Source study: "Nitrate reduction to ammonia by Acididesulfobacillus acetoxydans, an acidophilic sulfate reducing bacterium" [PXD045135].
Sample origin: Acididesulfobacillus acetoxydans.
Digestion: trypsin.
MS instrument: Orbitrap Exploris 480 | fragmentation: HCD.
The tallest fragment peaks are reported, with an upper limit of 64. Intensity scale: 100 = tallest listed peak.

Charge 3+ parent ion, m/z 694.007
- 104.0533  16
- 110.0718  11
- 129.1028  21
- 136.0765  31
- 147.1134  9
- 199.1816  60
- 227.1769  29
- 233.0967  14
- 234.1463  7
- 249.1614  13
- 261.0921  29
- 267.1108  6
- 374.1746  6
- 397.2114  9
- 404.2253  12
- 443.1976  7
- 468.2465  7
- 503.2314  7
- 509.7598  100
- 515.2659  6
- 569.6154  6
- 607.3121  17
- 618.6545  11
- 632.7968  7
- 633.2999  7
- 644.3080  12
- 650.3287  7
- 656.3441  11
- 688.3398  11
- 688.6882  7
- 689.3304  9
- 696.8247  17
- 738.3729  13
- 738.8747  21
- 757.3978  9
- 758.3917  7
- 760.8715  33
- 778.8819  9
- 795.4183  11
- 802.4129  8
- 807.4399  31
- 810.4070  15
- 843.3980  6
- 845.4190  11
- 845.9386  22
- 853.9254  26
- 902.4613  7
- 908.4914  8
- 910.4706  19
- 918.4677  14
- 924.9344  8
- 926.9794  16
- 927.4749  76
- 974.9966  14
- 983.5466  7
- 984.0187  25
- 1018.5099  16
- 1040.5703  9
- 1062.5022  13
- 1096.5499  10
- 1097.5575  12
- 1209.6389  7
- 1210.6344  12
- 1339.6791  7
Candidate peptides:
#1 MELSVKQMDPEEFGRQR	high
Chemical formula: C87H142N26O29S2
Explained intensity: 39%
Backbone bonds with an ion: 8 of 16
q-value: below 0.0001
Source protein: Glutamate mutase epsilon subunit (glmE, A0A8S0VVH7)
Protein's organism: Acididesulfobacillus acetoxydans
Order taken from the database: M8-D9, P10-R17
Labelled peaks:
1018.5099,y8
509.7598,y8++
632.7968,y10++
696.8247,y11++
760.8715,y12++
810.4070,y13++
853.9254,y14++
569.6154,y14+++
910.4706,y15++
607.3121,y15+++
974.9966,y16++
650.3287,y16+++
261.0921,b2
374.1746,b3
1062.5022,b9
845.4190,y14-NH3++
443.1976,b4-H2O
233.0967,a2
688.3398,parent-NH3+++
503.2314,internal-KQMD
104.0533,M immonium
633.2999,y10++ M+1
Another precursor seems to contribute: ILYTLHELGMTPNKAYSK, charge 3, m/z 693.71; its peaks: y1 147.1134, b2 227.1769, y2 234.1463, y3 397.2114, y4 468.2465, y7 807.4399, y8 908.4914, y10 1096.5499, y11 1209.6389